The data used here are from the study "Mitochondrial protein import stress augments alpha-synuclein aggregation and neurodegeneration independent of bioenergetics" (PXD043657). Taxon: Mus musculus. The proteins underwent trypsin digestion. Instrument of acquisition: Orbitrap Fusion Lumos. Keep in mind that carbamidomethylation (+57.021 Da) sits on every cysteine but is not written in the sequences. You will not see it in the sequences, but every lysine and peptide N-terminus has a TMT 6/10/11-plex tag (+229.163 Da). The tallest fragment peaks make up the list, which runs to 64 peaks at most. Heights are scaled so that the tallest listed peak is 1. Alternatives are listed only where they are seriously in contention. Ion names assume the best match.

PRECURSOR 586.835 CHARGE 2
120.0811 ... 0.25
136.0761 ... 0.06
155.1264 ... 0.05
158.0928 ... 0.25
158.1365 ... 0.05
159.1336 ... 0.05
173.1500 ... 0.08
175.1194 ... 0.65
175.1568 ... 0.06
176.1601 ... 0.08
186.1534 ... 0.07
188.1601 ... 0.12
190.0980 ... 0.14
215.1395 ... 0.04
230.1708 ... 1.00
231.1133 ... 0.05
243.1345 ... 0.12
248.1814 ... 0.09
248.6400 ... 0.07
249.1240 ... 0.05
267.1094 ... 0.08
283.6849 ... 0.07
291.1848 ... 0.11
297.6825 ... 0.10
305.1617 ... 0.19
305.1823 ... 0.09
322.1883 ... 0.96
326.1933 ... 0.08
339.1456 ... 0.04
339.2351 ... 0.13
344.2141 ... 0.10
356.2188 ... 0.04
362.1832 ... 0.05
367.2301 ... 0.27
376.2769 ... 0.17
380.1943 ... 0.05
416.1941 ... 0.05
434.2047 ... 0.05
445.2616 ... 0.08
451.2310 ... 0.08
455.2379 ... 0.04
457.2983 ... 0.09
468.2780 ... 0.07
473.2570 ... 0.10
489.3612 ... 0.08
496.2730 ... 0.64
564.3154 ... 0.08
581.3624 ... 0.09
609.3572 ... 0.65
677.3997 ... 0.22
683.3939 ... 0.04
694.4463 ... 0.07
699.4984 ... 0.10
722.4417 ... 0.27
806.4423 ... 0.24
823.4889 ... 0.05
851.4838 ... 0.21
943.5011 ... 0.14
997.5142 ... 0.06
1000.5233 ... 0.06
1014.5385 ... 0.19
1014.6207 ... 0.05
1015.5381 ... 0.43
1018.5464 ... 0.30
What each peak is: y_1 +R 175.12; y_2 +F 322.19; y_3 +E 451.23; y_4 +I 564.32; y_5 +L 677.40; y_6 +E 806.44; b_1 +H 367.23; b_2 +E 496.27; b_3 +L 609.36; b_4 +I 722.44; b_5 +E 851.48; y_1-17 158.09; y_2-17 305.16; y_3-17 434.20; a_1 339.24; a_2 468.28; a_3 581.36; a_4 694.45; a_5 823.49; EL-28 internal 215.14; EL internal 243.13; ELI internal 356.22; imm. F 120.08; cleaved tag 230.17
Peptide: HELIEFR [almost certain]
Mods: only the fixed ones | Cleavages seen: 6 of 6 | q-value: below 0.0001 | Order not shown by the fragments: none